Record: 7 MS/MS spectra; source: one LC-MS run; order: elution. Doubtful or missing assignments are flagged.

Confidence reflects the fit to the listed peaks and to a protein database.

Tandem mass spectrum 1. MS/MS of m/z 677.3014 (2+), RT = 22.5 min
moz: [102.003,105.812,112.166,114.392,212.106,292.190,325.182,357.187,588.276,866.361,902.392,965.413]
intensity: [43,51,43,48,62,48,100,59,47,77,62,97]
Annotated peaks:
b2	212.106
b3	325.182
y9-CH4SO	965.413
Shortlist:
* NPIVM(ox)M(ox)MDSGAR (confidence 25%)
* NPIVM(ox)MM(ox)DSGAR (confidence 20%)
* NPIVMM(ox)M(ox)DSGAR (confidence 15%)
The fragments leave the site open.

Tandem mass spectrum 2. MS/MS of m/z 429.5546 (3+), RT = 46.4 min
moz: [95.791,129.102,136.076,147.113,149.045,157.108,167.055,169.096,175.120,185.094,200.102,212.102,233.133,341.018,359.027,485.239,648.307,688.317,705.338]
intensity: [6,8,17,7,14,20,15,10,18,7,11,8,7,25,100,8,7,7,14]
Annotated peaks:
y1-H2O	129.102
immonium Y	136.076
y1	147.113
b2	185.094
y4	485.239
y5	648.307
y6-NH3	688.317
y6	705.338
Shortlist:
* SPALNVGYNSHK (confidence 90%)
Error: +0.4 ppm; Source protein: Small ribosomal subunit protein uS12 (rpsL, Q04MH9); Residues: 21-32

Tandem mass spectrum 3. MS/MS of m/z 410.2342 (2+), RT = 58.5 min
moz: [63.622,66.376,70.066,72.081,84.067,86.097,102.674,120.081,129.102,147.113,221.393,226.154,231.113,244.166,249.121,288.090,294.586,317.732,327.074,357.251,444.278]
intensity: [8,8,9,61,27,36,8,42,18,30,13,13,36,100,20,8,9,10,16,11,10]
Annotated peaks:
immonium P	70.066
immonium V	72.081
immonium L/I	86.097
immonium F	120.081
y1-H2O	129.102
y1	147.113
y2-H2O	226.154
y2	244.166
a2	249.121
y3	357.251
y4	444.278
Shortlist:
* EFVSLPK (confidence 98%)
Error: +0.1 ppm; Source protein: Ribulose-5-phosphate reductase (tarJ, Q8DPI3); Residues: 127-133

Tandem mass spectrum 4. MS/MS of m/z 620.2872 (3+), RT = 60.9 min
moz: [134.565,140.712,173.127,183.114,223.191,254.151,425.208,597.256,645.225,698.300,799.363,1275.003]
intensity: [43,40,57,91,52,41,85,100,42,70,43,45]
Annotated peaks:
a2	173.127
b2-H2O	183.114
b3-H2O	254.151
y3	425.208
y5	597.256
y6	698.300
y7	799.363
Shortlist:
* VTAPSVNFDETTGDYSR (confidence 90%)
Error: +0.9 ppm; Source protein: Large ribosomal subunit protein bL32 (rpmF, Q04I37); Residues: 22-38

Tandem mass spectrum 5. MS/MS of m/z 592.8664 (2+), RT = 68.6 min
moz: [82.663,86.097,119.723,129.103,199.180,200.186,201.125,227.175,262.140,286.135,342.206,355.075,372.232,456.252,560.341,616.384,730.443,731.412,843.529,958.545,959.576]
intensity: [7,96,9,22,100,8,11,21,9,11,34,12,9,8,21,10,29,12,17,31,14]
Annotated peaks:
immonium L/I	86.097
y1-H2O	129.103
a2	199.180
b2	227.175
y2	262.140
b3	342.206
y5	560.341
y7	730.443
y8	843.529
y9	958.545
Shortlist:
* LIDLGLGLKDK (confidence 99%)
Error: +0.5 ppm; Source protein: DNA-directed RNA polymerase subunit alpha (rpoA, Q04ML1); Residues: 301-311

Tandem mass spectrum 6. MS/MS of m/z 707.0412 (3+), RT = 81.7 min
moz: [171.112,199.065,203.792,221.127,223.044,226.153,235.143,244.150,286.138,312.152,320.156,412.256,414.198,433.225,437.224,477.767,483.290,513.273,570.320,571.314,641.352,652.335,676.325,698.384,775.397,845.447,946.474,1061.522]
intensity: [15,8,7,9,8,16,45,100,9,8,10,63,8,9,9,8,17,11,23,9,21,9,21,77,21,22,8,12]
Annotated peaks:
internal GL	171.112
y2-H2O	226.153
a2	235.143
internal GLD	286.138
b3	320.156
y4	412.256
y5	483.290
y6	570.320
y7	641.352
b7	676.325
y8	698.384
b8	775.397
y9	845.447
y11	1061.522
Shortlist:
* YVGLDGAVLGIDTFGASAPAPK (confidence 90%)
Error: +1.0 ppm; Source protein: Probable transketolase (tkt, P22976); Residues: 617-638

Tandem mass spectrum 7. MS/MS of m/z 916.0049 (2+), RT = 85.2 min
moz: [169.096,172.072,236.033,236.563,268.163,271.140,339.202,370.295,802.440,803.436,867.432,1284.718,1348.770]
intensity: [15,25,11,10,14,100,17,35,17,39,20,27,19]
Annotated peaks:
internal PA	169.096
b2	172.072
internal PAV	268.163
b3	271.140
y7	867.432
y12-CH4SO	1284.718
Shortlist:
* NGVVLPAVITPFDTIM(ox)K (confidence 60%)

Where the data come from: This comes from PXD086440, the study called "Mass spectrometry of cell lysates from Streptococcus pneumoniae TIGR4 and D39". The study covers Streptococcus pneumoniae TIGR4 and Streptococcus pneumoniae D39. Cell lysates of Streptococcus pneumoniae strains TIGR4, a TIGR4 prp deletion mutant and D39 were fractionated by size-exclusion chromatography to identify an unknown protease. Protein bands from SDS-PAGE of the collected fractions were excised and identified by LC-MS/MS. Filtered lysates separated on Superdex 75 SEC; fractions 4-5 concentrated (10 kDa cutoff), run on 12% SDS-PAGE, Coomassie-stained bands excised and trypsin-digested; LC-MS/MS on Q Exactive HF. Sample details: strain: TIGR4; genotype: wild type; material: cell lysate; extract: size-exclusion fractions 4-5, >10 kDa, SDS-PAGE band. The sample was digested using trypsin. Which instrument? Q Exactive HF.